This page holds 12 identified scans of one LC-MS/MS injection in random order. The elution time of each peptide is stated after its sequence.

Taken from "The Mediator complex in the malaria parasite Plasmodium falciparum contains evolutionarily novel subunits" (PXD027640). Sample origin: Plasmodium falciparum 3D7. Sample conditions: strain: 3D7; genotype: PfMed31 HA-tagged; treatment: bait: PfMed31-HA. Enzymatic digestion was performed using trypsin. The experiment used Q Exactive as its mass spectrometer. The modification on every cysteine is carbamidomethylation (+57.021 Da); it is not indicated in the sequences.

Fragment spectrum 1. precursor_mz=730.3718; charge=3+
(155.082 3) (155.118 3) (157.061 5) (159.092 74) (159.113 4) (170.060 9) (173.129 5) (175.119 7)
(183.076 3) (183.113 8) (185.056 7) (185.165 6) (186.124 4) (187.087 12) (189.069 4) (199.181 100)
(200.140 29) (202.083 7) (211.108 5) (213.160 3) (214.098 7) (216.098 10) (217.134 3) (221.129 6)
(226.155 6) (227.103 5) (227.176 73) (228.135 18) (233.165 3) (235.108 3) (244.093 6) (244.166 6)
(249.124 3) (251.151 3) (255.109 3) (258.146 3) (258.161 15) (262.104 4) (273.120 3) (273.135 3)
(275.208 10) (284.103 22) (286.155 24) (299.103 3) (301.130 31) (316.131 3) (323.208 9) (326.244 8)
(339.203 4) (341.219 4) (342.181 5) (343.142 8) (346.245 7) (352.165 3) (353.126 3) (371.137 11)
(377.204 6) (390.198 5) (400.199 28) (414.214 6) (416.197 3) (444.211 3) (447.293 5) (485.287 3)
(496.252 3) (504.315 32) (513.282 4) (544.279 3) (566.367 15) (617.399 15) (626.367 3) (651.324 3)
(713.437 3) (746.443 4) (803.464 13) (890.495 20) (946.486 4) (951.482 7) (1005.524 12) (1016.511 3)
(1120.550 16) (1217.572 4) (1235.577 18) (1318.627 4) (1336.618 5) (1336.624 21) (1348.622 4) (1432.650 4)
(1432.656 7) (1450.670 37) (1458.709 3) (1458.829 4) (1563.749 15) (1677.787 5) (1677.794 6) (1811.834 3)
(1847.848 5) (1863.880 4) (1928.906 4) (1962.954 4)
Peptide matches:
1. LIVWNINTDDDSGEIGTAKK (confidence 0.99)
Annotated peaks: imm(W) (159.092), IV-CO internal (185.165), a2 (199.181), AK internal (200.140), IV internal (213.160), NT internal (216.098), b2 (227.176), NI internal (228.135), VW-CO internal (258.161), WN-CO internal (273.135), y2 (275.208), VW internal (286.155), WN internal (301.130), b3 (326.244), y3 (346.245), VWN internal (400.199), WNI internal (414.214), INTD internal (444.211), y4 (447.293), y5 (504.315), IVWN internal (513.282), y6 (617.399), b5 (626.367), y7 (746.443), y8 (803.464), y9 (890.495), y10 (1005.524), y11 (1120.550), y12-H2O (1217.572), y12 (1235.577), y13 (1336.624), y14-H2O (1432.656), y14 (1450.670), y15 (1563.749), y16 (1677.794), y17 (1863.880), y18 (1962.954)
Elution time: 35.4 minutes

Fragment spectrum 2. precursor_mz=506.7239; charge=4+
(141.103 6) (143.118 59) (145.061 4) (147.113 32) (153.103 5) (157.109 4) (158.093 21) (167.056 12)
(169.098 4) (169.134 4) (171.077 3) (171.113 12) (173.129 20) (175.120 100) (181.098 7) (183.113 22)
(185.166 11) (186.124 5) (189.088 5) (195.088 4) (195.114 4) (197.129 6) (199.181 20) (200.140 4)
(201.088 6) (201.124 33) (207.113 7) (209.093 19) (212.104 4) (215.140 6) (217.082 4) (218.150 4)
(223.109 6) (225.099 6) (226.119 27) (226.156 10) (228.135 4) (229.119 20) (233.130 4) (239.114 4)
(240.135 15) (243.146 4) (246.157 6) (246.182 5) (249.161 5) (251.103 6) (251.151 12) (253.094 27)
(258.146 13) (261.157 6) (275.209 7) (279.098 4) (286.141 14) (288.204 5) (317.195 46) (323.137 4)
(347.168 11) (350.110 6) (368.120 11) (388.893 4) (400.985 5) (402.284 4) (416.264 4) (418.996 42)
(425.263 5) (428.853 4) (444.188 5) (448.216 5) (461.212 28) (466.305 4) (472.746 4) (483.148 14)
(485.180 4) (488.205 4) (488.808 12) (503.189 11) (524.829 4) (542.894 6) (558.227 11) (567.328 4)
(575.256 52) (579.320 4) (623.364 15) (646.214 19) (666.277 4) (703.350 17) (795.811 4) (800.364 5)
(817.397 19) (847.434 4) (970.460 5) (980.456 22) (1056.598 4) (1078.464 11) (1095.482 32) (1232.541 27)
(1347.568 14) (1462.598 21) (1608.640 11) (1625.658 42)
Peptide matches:
1. IDGIYDDHDYNKNNGDR (confidence 0.99)
Annotated peaks: GI-CO internal (143.118), y1-H2O (157.109), y1-NH3 (158.093), GI internal (171.113), y1 (175.120), a2 (201.124), DH-CO internal (225.099), b2 (229.119), NK internal (243.146), YD-CO internal (251.103), DH internal (253.094), a3 (258.146), YD internal (279.098), b3 (286.141), y3 (347.168), DDH internal (368.120), y4-NH3 (444.188), y4 (461.212), DDHD internal (483.148), y12+++ (488.205), y5-NH3 (558.227), y5 (575.256), y6 (703.350), y7-NH3 (800.364), y7 (817.397), y8 (980.456), y9-NH3 (1078.464), y9 (1095.482), y10 (1232.541), y11 (1347.568), y12 (1462.598), y13-NH3 (1608.640), y13 (1625.658)
Elution time: 11.8 minutes

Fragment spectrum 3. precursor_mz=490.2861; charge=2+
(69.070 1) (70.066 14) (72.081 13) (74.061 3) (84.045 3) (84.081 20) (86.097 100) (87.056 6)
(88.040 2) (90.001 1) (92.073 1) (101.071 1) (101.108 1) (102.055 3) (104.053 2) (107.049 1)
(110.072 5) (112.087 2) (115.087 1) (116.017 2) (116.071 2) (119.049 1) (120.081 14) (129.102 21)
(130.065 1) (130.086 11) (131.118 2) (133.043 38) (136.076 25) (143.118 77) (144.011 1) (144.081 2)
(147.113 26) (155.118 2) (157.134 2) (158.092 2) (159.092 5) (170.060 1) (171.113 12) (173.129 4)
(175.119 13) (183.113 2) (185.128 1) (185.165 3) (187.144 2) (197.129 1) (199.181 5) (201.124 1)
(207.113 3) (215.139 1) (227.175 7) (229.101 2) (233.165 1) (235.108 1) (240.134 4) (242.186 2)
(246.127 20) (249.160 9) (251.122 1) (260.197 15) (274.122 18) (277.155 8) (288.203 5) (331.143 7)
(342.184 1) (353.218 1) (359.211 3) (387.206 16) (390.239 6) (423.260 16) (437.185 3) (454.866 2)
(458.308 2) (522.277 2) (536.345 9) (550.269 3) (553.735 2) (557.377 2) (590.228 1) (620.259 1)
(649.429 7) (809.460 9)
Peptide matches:
1. GLCLIYLK (confidence 0.99)
Annotated peaks: imm(K-NH3) (84.081), imm(L/I) (86.097), imm(K) (101.108), y1-H2O (129.102), y1-NH3 (130.086), imm(C(cam)) (133.043), imm(Y) (136.076), a2 (143.118), y1 (147.113), b2 (171.113), LI-CO internal (199.181), LI internal (227.175), y2-H2O (242.186), LC-CO internal (246.127), IY-CO internal (249.160), y2 (260.197), LC internal (274.122), IY internal (277.155), b3 (331.143), LCL internal (387.206), LIY internal (390.239), y3 (423.260), y4 (536.345), CLIY internal (550.269), y5 (649.429), y6 (809.460)
Elution time: 36.7 minutes

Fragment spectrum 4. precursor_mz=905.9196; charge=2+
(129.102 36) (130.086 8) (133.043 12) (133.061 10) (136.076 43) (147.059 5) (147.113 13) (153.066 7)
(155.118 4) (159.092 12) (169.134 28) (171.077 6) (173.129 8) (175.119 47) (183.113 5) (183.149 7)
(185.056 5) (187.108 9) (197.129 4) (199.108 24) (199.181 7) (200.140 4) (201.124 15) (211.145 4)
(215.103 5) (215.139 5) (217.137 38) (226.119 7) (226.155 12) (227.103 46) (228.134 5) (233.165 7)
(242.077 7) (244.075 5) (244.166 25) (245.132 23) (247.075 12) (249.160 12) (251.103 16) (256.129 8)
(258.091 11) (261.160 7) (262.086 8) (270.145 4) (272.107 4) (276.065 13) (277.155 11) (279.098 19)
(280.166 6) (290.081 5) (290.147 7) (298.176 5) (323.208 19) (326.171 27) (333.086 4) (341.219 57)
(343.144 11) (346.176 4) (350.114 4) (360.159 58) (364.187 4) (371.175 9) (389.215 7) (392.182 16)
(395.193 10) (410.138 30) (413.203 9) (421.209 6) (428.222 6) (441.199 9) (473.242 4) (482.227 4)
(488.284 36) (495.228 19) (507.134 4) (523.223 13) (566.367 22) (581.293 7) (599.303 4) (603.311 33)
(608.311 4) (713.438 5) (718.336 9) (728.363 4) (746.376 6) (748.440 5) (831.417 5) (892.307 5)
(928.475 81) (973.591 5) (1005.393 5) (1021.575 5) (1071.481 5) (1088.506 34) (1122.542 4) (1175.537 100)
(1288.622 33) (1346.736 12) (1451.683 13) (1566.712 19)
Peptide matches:
1. IMDYLSCPLDDVVDR (confidence 0.99)
Annotated peaks: imm(C(cam)) (133.043), imm(Y) (136.076), LS-CO internal (173.129), y1 (175.119), LS-H2O internal (183.113), PL-CO internal (183.149), DV-CO internal (187.108), LS internal (201.124), PL internal (211.145), DV internal (215.103), a2 (217.137), b2 (245.132), MD internal (247.075), YL-CO internal (249.160), DY-CO internal (251.103), CP internal (258.091), YL internal (277.155), DY internal (279.098), y2 (290.147), PLD internal (326.171), YLS-H2O internal (346.176), b3 (360.159), YLS internal (364.187), CPL internal (371.175), y3 (389.215), DYL internal (392.182), MDY internal (410.138), PLDD internal (441.199), y4 (488.284), a4 (495.228), b4 (523.223), y5 (603.311), y6 (718.336), y7 (831.417), y8 (928.475), y9-NH3 (1071.481), y9 (1088.506), y10 (1175.537), y11 (1288.622), y12 (1451.683), y13 (1566.712)
Elution time: 43.2 minutes

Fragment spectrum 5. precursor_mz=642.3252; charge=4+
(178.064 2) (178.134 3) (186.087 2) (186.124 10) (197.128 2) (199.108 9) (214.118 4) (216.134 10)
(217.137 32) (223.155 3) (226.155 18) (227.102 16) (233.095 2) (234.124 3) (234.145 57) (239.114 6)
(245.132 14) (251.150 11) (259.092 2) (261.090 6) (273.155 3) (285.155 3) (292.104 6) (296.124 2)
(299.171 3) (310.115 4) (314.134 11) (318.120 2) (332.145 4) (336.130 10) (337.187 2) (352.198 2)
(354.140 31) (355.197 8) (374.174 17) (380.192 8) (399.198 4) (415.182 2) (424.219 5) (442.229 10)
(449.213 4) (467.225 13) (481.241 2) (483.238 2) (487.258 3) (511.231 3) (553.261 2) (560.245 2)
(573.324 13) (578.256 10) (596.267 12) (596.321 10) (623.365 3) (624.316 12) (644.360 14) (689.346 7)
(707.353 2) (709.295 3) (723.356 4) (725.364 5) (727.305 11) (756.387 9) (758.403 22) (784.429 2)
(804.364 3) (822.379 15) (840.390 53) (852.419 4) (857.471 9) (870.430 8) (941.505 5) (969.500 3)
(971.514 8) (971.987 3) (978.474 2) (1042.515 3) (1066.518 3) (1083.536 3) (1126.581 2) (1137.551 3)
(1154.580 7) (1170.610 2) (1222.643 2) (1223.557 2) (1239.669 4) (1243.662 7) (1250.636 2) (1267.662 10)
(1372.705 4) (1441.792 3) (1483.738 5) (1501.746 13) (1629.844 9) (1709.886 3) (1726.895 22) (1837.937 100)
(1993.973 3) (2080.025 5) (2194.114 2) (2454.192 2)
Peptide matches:
1. LMELHTDPKEESGKNVNALPESK (confidence 0.99)
Annotated peaks: NA internal (186.087), GK internal (186.124), PE-CO internal (199.108), NV internal (214.118), y2-H2O (216.134), a2 (217.137), LH-CO internal (223.155), PK internal (226.155), PE internal (227.102), ME-CO internal (233.095), y2 (234.145), HT internal (239.114), b2 (245.132), LH internal (251.150), EE internal (259.092), ME internal (261.090), SGK internal (273.155), VNA internal (285.155), TDP-H2O internal (296.124), NAL internal (299.171), TDP internal (314.134), HTD-H2O internal (336.130), PKE-H2O internal (337.187), LHT internal (352.198), HTD internal (354.140), PKE internal (355.197), b3 (374.174), ELH internal (380.192), NVNA internal (399.198), y4-H2O (442.229), LHTD internal (467.225), ELHT internal (481.241), b4 (487.258), MELH internal (511.231), y5 (573.324), a5 (596.321), b5 (624.316), y6 (644.360), b6-H2O (707.353), b6 (725.364), y7 (758.403), b7-H2O (822.379), b7 (840.390), y8 (857.471), y9 (971.514), y18++ (971.987), y12 (1243.662), y13 (1372.705), y14-H2O (1483.738), y14 (1501.746), y15 (1629.844), y16 (1726.895), b18 (1993.973), y19 (2080.025)
Elution time: 16.0 minutes

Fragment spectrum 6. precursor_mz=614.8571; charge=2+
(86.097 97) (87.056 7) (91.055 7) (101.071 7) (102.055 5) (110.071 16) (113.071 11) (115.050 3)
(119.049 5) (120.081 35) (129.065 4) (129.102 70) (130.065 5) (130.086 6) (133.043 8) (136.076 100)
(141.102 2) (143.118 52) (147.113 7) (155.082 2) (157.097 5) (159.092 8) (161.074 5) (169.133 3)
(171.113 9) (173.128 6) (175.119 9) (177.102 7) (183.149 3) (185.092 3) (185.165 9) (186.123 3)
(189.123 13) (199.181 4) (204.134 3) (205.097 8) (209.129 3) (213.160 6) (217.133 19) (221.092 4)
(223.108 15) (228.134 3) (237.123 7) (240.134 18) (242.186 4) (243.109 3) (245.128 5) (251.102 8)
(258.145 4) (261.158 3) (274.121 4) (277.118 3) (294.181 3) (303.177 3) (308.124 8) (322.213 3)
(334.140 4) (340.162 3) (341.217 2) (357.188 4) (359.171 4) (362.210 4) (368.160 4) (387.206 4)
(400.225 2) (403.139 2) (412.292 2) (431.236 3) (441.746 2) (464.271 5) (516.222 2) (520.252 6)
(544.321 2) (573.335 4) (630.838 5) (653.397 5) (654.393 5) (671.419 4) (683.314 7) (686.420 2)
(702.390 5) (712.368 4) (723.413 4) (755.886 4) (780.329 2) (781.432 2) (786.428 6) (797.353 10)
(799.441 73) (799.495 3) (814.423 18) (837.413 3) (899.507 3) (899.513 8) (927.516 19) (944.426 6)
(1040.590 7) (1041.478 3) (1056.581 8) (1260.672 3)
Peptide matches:
1. IKAVGGQCILVA (confidence 0.98)
Annotated peaks: imm(L/I) (86.097), imm(Q) (101.071), imm(C(cam)) (133.043), y2 (189.123), b2 (242.186), b4 (412.292), b7 (654.393), a8 (786.428), b8 (814.423), a9 (899.513), b9 (927.516), b10 (1040.590)
Looks chimeric with: GIYSYGFEKPSAIQQR, 3+, precursor 615.32. Ions: b2 (171.113), y1 (175.119), y2 (303.177), y3 (431.236), y4 (544.321), y6 (702.390), y7 (799.441), y9 (1056.581), y11 (1260.672)
Elution time: 25.4 minutes

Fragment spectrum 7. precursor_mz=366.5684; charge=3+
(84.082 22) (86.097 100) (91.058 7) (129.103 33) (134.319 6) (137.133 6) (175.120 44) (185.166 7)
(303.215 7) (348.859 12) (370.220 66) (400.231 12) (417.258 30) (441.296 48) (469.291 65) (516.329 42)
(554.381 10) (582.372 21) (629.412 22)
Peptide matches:
1. RGVGVLVNKR (confidence 0.99)
Annotated peaks: imm(K-NH3) (84.082), imm(L/I) (86.097), y1 (175.120), y2 (303.215), b4 (370.220), y3-NH3 (400.231), y3 (417.258), a5 (441.296), b5 (469.291), y4 (516.329), a6 (554.381), b6 (582.372), y5 (629.412)
Elution time: 3.2 minutes

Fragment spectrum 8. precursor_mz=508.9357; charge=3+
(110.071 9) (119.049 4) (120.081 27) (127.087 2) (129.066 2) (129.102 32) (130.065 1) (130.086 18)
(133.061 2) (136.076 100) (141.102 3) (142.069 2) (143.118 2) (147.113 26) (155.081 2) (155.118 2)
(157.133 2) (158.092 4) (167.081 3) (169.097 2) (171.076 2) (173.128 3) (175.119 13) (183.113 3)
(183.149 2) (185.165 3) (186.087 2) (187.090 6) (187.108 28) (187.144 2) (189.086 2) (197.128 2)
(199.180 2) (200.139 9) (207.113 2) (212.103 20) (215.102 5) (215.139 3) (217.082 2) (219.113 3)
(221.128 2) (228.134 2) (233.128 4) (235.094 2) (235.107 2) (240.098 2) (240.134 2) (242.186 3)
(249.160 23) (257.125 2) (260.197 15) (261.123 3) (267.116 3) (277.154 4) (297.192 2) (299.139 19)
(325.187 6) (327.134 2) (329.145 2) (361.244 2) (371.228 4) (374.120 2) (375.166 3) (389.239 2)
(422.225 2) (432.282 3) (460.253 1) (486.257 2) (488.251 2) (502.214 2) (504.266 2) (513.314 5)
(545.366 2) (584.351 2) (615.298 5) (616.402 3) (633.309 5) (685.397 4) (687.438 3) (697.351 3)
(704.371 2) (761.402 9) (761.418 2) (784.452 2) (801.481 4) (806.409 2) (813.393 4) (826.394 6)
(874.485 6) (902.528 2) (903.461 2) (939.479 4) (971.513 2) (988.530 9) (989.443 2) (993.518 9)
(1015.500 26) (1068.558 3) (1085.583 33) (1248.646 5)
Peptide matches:
1. IYYPNIKEDEIK (confidence 0.99)
Annotated peaks: y1-H2O (129.102), y1-NH3 (130.086), imm(Y) (136.076), y1 (147.113), NI-CO internal (200.139), PN internal (212.103), NI internal (228.134), YP-CO internal (233.128), y2-H2O (242.186), a2 (249.160), y2 (260.197), YP internal (261.123), b2 (277.154), YY-CO internal (299.139), PNI internal (325.187), YY internal (327.134), y3-H2O (371.228), EDE internal (374.120), YPN internal (375.166), y3 (389.239), y4-H2O (486.257), YPNI internal (488.251), KEDE internal (502.214), y4 (504.266), y5-H2O (615.298), y5 (633.309), y11-H2O++ (697.351), y6 (761.402), y7 (874.485), y8-NH3 (971.513), y8 (988.530), y9-NH3 (1068.558), y9 (1085.583), y10 (1248.646)
Elution time: 23.2 minutes

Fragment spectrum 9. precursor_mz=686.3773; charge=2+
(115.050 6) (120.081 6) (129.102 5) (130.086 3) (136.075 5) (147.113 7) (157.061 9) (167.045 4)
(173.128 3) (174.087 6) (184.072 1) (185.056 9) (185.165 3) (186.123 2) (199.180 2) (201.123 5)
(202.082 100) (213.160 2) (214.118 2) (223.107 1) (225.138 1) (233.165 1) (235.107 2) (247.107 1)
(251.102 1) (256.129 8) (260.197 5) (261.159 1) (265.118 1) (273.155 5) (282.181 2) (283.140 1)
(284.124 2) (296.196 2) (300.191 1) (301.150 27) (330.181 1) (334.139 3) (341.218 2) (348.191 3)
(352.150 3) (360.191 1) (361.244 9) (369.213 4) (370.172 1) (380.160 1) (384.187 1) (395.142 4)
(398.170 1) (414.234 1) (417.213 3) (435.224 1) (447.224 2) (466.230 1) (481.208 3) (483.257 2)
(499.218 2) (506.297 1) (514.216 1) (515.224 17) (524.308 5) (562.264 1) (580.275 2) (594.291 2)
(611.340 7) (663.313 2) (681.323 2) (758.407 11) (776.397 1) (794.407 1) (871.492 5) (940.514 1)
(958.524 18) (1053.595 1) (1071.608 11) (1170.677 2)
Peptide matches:
1. SNVLSIFSYTLK (confidence 0.99)
Annotated peaks: imm(F) (120.081), y1-H2O (129.102), y1-NH3 (130.086), imm(Y) (136.075), y1 (147.113), LS-CO internal (173.128), a2 (174.087), b2-H2O (184.072), b2-NH3 (185.056), VL-CO internal (185.165), NV-CO internal (186.123), LS internal (201.123), b2 (202.082), VL internal (213.160), NV internal (214.118), SY-CO internal (223.107), IF-CO internal (233.165), FS internal (235.107), YT-H2O internal (247.107), SY internal (251.102), y2 (260.197), IF internal (261.159), YT internal (265.118), a3 (273.155), VLS-H2O internal (282.181), b3-H2O (283.140), b3-NH3 (284.124), VLS internal (300.191), b3 (301.150), SIF-H2O internal (330.181), SYT-H2O internal (334.139), SIF internal (348.191), SYT internal (352.150), y3 (361.244), FSY-H2O internal (380.160), FSY internal (398.170), b4 (414.234), SIFS internal (435.224), b5-H2O (483.257), FSYT internal (499.218), y4-H2O (506.297), y4 (524.308), y5 (611.340), y6 (758.407), y7 (871.492), y8-H2O (940.514), y8 (958.524), y9-H2O (1053.595), y9 (1071.608), y10 (1170.677)
Elution time: 44.7 minutes

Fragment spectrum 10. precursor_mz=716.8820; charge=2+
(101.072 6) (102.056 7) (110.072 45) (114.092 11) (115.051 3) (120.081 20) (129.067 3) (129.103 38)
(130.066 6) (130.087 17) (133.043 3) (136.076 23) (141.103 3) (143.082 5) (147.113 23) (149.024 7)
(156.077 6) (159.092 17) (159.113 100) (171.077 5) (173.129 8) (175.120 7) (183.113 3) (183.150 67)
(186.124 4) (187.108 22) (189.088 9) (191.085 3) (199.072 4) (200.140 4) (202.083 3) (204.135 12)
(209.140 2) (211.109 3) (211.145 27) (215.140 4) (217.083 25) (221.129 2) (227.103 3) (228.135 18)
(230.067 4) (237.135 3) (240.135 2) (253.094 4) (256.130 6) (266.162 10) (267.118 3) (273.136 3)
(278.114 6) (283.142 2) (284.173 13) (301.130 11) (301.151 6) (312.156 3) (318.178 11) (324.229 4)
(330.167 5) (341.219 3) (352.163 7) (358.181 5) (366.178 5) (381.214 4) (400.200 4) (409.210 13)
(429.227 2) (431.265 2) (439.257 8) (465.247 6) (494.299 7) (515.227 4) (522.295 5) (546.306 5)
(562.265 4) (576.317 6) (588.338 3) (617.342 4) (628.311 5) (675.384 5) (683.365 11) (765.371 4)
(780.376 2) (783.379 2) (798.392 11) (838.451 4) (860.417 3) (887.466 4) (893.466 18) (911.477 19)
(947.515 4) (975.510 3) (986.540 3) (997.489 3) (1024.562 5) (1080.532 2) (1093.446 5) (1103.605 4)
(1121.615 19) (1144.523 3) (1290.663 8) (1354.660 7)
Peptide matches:
1. (-17.03)-QSLPIIDHVYHK (confidence 0.99)
Annotated peaks: imm(Q) (101.072), imm(H) (110.072), y1-H2O (129.103), y1-NH3 (130.087), imm(Y) (136.076), y1 (147.113), a2 (171.077), b2 (199.072), y2-H2O (266.162), y2 (284.173), b3 (312.156), LPI internal (324.229), DHV internal (352.163), IDH internal (366.178), a4 (381.214), HVY internal (400.200), b4 (409.210), y3-H2O (429.227), PIID internal (439.257), IDHV internal (465.247), a5 (494.299), DHVY internal (515.227), b5 (522.295), y4 (546.306), PIIDH internal (576.317), PIIDHV internal (675.384), y5 (683.365), y6-H2O (780.376), y6 (798.392), b8 (887.466), y7-H2O (893.466), y7 (911.477), b9 (986.540), y8 (1024.562), y9-H2O (1103.605), y9 (1121.615)
Elution time: 32.0 minutes

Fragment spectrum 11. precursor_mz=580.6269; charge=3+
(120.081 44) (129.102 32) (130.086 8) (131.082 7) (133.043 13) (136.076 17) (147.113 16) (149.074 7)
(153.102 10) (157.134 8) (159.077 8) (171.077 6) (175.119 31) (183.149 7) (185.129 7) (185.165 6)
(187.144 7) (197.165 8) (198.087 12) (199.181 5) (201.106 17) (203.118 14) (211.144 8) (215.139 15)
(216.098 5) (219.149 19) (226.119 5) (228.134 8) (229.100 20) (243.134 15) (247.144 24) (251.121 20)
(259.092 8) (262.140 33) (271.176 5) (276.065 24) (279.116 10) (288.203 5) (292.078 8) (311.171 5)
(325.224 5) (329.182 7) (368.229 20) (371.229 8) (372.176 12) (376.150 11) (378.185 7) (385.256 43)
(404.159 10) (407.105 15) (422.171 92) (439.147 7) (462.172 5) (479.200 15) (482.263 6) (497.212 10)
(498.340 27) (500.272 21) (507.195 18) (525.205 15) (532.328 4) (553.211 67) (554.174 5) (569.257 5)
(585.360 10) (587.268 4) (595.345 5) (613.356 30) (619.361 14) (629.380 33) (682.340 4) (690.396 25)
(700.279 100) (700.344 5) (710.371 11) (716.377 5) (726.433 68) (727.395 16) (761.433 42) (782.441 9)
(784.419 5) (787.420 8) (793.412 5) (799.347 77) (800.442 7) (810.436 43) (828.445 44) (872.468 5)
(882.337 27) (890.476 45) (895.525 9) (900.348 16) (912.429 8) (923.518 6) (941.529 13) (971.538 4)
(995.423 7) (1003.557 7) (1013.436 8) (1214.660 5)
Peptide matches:
1. KIEEINTLVFMCDK (confidence 0.99)
Annotated peaks: imm(F) (120.081), y1-H2O (129.102), y1-NH3 (130.086), imm(C(cam)) (133.043), y1 (147.113), y2 (262.140), INT-H2O internal (311.171), INT internal (329.182), b3 (371.229), IEE internal (372.176), VFM internal (378.185), y3-H2O (404.159), MCD internal (407.105), y3 (422.171), FMC internal (439.147), b4-H2O (482.263), b4 (500.272), y4 (553.211), FMCD internal (554.174), a5 (585.360), b5-H2O (595.345), b5 (613.356), y5 (700.279), b6-NH3 (710.371), b6 (727.395), y6 (799.347), b7-H2O (810.436), b7 (828.445), y7 (912.429), b8-H2O (923.518), b8 (941.529)
Elution time: 36.1 minutes

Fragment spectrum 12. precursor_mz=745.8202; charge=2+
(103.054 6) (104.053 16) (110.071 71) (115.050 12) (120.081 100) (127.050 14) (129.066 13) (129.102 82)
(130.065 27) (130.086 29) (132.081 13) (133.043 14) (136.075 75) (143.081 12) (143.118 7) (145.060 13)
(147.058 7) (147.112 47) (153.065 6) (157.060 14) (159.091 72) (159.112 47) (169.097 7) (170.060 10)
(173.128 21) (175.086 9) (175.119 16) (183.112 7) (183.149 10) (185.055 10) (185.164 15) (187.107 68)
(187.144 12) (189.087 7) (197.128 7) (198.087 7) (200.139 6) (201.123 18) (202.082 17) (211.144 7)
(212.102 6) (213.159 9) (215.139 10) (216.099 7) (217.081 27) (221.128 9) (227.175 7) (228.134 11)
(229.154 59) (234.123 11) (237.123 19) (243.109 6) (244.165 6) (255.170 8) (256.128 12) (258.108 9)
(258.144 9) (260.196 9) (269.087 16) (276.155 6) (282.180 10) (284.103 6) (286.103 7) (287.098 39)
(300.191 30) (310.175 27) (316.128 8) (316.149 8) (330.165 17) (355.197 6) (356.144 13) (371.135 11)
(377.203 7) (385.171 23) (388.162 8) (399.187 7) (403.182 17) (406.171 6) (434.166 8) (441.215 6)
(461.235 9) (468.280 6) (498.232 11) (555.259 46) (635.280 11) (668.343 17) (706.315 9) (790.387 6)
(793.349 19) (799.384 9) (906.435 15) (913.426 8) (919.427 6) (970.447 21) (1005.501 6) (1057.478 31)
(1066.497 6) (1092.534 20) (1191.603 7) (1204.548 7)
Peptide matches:
1. DGNFSGNMIGGMYK (confidence 0.99)
Annotated peaks: imm(M) (104.053), imm(F) (120.081), y1-H2O (129.102), y1-NH3 (130.086), imm(Y) (136.075), a2 (145.060), y1 (147.112), IGG internal (228.134), b3-H2O (269.087), b3 (287.098), y2 (310.175), a4 (406.171), b4 (434.166), y3 (441.215), y4 (498.232), y5 (555.259), y6 (668.343), y7 (799.384), y8 (913.426), y9 (970.447), y10 (1057.478), y11 (1204.548)
Elution time: 33.5 minutes